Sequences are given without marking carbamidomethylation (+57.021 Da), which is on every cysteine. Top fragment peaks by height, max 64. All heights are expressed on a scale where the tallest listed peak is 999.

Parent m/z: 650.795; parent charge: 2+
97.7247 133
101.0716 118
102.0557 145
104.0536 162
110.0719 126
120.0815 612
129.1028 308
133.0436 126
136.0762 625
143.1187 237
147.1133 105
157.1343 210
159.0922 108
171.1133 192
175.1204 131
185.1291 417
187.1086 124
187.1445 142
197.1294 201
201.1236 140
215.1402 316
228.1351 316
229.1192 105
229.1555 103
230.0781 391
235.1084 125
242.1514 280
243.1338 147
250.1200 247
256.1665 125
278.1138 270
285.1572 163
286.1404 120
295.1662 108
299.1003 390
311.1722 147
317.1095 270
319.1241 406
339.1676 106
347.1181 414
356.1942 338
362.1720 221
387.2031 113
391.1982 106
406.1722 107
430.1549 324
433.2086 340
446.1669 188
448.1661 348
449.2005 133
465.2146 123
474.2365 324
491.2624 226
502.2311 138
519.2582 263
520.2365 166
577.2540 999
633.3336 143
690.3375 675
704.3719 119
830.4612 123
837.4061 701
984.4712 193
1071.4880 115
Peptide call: DNSFFIGANCR (near certain)
Molecular formula: C55H81N17O18S; Calculated mass: 1299.5666 Da; Intensity explained: 37%; Taxon: Nematostella vectensis
Peak assignments: y1 at 175.1204, y3 at 449.2005, y4 at 520.2365, y5 at 577.2540, y6 at 690.3375, y7 at 837.4061, y8 at 984.4712, y9 at 1071.4880, b2 at 230.0781, b3 at 317.1095, b3-18 at 299.1003, b4-18 at 446.1669, internal IGA at 242.1514, internal IGAN at 356.1942, imm(F) at 120.0815, imm(C(cam)) at 133.0436

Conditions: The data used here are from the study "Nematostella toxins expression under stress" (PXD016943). The sample analysed here came from Nematostella vectensis. Peptides were produced with trypsin as the protease. Mass spectrometer Q Exactive, fragmentation HCD.